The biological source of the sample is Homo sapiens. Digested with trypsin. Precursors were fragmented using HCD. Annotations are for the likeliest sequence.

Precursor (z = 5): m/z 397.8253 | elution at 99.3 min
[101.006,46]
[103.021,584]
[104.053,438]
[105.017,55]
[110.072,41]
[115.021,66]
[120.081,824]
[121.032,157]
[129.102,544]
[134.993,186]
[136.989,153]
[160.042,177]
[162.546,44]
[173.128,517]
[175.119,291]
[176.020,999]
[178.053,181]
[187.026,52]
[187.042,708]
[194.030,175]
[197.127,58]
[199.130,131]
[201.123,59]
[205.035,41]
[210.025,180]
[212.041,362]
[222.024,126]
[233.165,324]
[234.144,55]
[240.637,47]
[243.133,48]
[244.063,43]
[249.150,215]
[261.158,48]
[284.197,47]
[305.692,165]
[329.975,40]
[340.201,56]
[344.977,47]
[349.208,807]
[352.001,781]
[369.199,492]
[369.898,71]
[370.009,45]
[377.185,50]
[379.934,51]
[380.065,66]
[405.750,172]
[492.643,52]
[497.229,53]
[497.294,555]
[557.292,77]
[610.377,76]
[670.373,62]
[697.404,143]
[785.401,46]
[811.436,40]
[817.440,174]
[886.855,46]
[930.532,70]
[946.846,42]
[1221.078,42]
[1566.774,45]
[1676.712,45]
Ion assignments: 175.119 y1 +R; 369.199 y3 +GH; 497.294 y4 +K; 249.150 y4++; 610.377 y5 +L; 305.692 y5++; 697.404 y6 +S; 349.208 y6++; 405.750 y7++ +L; 261.158 b2 +FL; 817.440 b7; 930.532 b8 +L; 240.637 y4-NH3++; 340.201 y6-H2O++; 233.165 a2; 104.053 immonium M; 110.072 immonium H; 120.081 immonium F
Suggested sequence: FLDKALELNMLSLKGHR (0.99)
Molecular formula: C89H149N25O24S | Theoretical neutral mass: 1984.0928 Da | Matched intensity: 40% | Source protein: Phosphoserine aminotransferase (PSAT1, Q9Y617) | Residues: 320-336